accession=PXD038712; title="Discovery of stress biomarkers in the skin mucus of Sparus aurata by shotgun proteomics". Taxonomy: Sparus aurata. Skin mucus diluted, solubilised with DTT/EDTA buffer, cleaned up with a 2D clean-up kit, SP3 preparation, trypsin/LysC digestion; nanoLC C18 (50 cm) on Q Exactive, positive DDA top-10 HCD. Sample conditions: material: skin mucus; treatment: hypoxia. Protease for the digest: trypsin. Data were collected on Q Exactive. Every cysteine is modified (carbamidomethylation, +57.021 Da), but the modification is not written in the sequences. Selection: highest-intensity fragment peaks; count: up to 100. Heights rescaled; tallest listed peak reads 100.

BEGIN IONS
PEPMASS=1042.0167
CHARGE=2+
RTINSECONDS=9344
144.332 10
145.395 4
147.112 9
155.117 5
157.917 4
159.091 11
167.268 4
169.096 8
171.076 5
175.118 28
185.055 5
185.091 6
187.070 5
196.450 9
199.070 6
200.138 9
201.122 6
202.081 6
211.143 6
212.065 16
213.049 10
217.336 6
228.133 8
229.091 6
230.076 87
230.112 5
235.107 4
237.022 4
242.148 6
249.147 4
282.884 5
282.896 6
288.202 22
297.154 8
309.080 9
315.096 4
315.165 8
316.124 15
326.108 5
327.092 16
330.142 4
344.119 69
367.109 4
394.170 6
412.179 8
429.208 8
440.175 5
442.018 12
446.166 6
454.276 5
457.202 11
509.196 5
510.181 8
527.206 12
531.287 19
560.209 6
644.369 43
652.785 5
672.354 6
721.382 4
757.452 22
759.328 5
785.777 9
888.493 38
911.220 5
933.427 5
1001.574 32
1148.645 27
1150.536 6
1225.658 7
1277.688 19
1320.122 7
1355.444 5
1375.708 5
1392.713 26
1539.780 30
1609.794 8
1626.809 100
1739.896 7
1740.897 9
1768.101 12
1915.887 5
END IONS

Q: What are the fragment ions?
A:
175.118 y1
288.202 y2
531.287 y4
644.369 y5
757.452 y6
888.493 y7
1001.574 y8
1148.645 y9
1277.688 y10
1392.713 y11
1539.780 y12
1626.809 y13
1739.896 y14
230.076 b2
344.119 b3
457.202 b4
1609.794 y13-NH3
212.065 b2-H2O
213.049 b2-NH3
326.108 b3-H2O
327.092 b3-NH3
440.175 b4-NH3
527.206 b5-NH3
202.081 a2
316.124 a3
429.208 a4
200.138 internal NI-CO
201.122 internal IS
228.133 internal NI
229.091 internal NN
235.107 internal SF
297.154 internal NIS-H2O
315.165 internal NIS
1740.897 y14 13C

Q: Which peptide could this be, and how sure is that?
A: DNNISFDEFLMILNELR [99%]

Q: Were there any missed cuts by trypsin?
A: Zero.